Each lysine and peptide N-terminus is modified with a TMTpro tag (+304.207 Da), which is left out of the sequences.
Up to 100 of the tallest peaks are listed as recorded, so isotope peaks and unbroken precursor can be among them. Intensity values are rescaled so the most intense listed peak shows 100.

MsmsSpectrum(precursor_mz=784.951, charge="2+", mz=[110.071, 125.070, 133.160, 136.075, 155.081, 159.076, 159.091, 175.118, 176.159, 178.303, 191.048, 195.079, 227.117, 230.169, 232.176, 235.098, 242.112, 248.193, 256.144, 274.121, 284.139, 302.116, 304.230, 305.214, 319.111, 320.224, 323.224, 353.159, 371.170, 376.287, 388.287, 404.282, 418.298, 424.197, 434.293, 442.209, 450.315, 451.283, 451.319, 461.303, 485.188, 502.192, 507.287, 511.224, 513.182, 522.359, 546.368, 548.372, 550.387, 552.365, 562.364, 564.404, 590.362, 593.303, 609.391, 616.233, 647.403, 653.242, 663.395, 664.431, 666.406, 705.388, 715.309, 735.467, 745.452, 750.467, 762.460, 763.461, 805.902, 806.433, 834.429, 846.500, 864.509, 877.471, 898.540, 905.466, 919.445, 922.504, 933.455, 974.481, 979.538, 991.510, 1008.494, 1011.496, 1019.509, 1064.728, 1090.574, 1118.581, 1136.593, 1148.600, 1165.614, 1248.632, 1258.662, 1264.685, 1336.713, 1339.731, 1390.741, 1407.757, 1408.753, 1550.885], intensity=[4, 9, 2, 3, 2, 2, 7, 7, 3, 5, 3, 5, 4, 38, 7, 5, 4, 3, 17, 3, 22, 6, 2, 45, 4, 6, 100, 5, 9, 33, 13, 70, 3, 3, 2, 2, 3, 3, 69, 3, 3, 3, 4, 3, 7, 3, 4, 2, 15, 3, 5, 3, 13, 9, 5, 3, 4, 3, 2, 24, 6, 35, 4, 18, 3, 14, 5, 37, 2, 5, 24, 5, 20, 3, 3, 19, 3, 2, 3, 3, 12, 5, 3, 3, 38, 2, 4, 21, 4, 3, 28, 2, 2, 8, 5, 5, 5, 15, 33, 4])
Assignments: 451.319 y1; 550.387 y2; 664.431 y3; 735.467 y4; 864.509 y5; 979.538 y6; 1165.614 y7; 404.282 b1; 590.362 b2; 705.388 b3; 834.429 b4; 905.466 b5; 1019.509 b6; 1118.581 b7; 434.293 y1-NH3; 647.403 y3-NH3; 846.500 y5-H2O; 376.287 a1; 562.364 a2; 806.433 a4; 877.471 a5; 991.510 a6; 302.116 int. WD; 502.192 int. WDEA; 159.091 W immonium; 305.214 tag ion
Call: VWDEANVK
ID confidence: very high, 99%
Modifications: only the fixed ones
Calculated mass: 1567.8855 Da
Intensity explained: 50%
Source protein: Serine dehydratase-like (Sdsl, Q8R238)
Location: 119-126
Neutral mass: 1567.887 Da

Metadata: The sample was taken from Mus musculus. Conditions of this sample: strain: C57BL/6J; genotype: wild type; mixed in run: ages 6, 15, 24 and 30 months. Cleavage enzyme: trypsin. What were the spectra measured on? Orbitrap Fusion Lumos.